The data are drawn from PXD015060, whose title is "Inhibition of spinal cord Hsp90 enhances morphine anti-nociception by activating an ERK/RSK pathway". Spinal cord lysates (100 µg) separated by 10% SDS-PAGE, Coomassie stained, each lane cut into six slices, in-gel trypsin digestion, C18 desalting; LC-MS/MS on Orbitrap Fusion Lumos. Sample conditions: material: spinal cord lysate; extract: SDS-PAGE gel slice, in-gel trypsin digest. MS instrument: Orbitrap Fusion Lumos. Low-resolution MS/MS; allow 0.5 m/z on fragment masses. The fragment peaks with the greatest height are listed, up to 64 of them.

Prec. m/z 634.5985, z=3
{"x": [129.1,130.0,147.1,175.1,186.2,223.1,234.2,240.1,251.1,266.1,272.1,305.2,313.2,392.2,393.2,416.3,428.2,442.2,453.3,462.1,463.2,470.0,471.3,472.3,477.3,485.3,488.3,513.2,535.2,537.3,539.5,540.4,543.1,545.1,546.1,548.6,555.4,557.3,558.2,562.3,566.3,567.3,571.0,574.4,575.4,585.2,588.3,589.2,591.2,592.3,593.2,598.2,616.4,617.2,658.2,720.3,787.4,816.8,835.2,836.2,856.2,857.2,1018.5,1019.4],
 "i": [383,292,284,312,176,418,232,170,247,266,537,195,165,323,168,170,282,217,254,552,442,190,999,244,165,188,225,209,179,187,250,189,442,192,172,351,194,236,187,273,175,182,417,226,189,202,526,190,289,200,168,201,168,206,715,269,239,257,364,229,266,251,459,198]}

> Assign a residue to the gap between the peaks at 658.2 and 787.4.
That is a gap of 129.2, so it matches glutamate (E) (residue mass 129.0).

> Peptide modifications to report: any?
Yes, specifically phosphorylation on S8.

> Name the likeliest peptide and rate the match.
AREADDES[Phospho]LDEQASASK
Certainty: secure

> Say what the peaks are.
ion	m/z
y(1)	147.1
y(2)	234.2
y(3)	305.2
y(4)	392.2
y(5)	463.2
y(6)	591.2
y(7)	720.3
b(4)	428.2
b(5)²⁺	272.1
b(6)	658.2
b(7)	787.4
y(1)-H2O	129.1
b(8)-H3PO4	856.2
b(9)-H3PO4²⁺	485.3
b(5) or b(10)-H3PO4²⁺	543.1
y(8) or b(15)²⁺	835.2

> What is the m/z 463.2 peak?
Peak m/z 463.2 -> y(5): the last 5 residues (ASASK), charge 1+.

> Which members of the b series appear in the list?
b4, b5, b6 and b7.

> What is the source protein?
Cdc42 effector protein 4 (Cdc42ep4, Q9JM96), residues 57 to 73.

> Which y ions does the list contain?
y1, y2, y3, y4, y5, y6 and y7.